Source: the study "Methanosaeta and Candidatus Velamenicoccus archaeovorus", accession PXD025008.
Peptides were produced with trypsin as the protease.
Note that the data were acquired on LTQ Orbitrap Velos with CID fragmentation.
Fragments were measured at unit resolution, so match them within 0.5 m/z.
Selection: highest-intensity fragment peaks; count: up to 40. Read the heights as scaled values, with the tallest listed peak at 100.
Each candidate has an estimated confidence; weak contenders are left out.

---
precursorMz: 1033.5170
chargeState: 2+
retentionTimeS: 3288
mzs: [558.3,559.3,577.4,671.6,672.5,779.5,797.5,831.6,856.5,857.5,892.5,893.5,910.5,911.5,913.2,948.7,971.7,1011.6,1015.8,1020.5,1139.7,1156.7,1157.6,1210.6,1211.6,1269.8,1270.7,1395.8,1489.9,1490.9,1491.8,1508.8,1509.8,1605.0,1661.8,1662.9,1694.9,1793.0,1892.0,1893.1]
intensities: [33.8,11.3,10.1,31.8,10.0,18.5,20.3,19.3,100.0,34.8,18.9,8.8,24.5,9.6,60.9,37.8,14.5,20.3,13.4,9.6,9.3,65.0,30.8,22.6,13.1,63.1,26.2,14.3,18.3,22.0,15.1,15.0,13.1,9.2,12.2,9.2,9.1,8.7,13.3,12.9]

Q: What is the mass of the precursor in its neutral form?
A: A neutral mass of 2065.019 Da follows from (m/z − 1.00728) × 2.

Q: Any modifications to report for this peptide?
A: None.

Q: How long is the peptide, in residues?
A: Its length is 20 residues.

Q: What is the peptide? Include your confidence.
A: GLAYGDGYLQGDGQLGQVVR [0.99]

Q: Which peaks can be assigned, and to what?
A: 558.3 is y5, 671.6 is y6, 856.5 is y8, 971.7 is y9, 1156.7 is y11, 1269.8 is y12, 1489.9 is y14, 1605.0 is y15, 1661.8 is y16, 831.6 is y16++, 913.2 is y17++, 948.7 is y18++, 577.4 is b6, 797.5 is b8, 910.5 is b9, 1210.6 is b12, 1395.8 is b14, 1508.8 is b15, 1793.0 is b18, 1892.0 is b19, 1011.6 is y10-NH3, 1139.7 is y11-NH3, 779.5 is b8-H2O, 892.5 is b9-H2O, 1020.5 is b10-H2O, 1490.9 is b15-H2O, 672.5 is y6 iso1, 857.5 is y8 iso1, 893.5 is b9-H2O iso1, 911.5 is b9 iso1, 1157.6 is y11 iso1, 1211.6 is b12 iso1, 1270.7 is y12 iso1, 1509.8 is b15 iso1, 1662.9 is y16 iso1, 1893.1 is b19 iso1

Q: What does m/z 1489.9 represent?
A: The peak at m/z 1489.9 comes from y14, that is, the last 14 residues (GYLQGDGQLGQVVR), charge 1+.

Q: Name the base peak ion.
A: The signal at m/z 856.5 corresponds to y8, namely the last 8 residues (GQLGQVVR), charge 1+.